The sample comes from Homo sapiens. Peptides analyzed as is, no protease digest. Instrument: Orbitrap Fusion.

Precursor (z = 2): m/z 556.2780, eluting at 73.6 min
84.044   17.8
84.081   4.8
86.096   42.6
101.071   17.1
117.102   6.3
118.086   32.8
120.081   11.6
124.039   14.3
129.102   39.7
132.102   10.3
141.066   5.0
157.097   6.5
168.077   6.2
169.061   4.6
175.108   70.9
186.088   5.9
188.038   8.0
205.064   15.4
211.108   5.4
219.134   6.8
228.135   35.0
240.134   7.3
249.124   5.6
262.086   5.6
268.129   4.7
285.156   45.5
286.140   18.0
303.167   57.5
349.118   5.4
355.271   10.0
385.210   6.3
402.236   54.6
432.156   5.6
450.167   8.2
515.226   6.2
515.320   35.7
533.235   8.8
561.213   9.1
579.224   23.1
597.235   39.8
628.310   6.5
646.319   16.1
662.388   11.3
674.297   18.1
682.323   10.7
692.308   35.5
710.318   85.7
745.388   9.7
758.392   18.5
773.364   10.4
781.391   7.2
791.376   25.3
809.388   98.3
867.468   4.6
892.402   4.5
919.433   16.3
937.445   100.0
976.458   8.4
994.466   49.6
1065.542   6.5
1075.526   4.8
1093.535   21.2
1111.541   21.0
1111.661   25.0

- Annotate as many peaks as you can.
  118.086 y1; 175.108 y2; 303.167 y3; 402.236 y4; 515.320 y5; 662.388 y6; 205.064 b2; 262.086 b3; 349.118 b4; 450.167 b5; 597.235 b6; 710.318 b7; 809.388 b8; 937.445 b9; 994.466 b10; 157.097 y2-H2O; 285.156 y3-H2O; 286.140 y3-NH3; 385.210 y4-NH3; 141.066 b2-CH4SO; 432.156 b5-H2O; 533.235 b6-CH4SO; 579.224 b6-H2O; 646.319 b7-CH4SO; 692.308 b7-H2O; 745.388 b8-CH4SO; 791.376 b8-H2O; 919.433 b9-H2O; 976.458 b10-H2O; 682.323 a7; 781.391 a8; 1111.541 parent; 186.088 internal QG; 228.135 internal VQ; 249.124 internal TF; 84.044 imm(Q-NH3); 86.096 imm(L/I); 101.071 imm(Q); 120.081 imm(F)

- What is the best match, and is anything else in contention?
  #1 GM[Oxidation]GSTFIVQGV, 99%

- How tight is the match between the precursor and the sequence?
  The expected m/z is 556.2762, making the error +3.1 ppm.

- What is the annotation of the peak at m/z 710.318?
  Ion: b7. m/z: 710.318. Corresponds to the first 7 residues (GMGSTFI), charge 1+.

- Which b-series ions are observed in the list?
  b2, b3, b4, b5, b6, b7, b8, b9 and b10.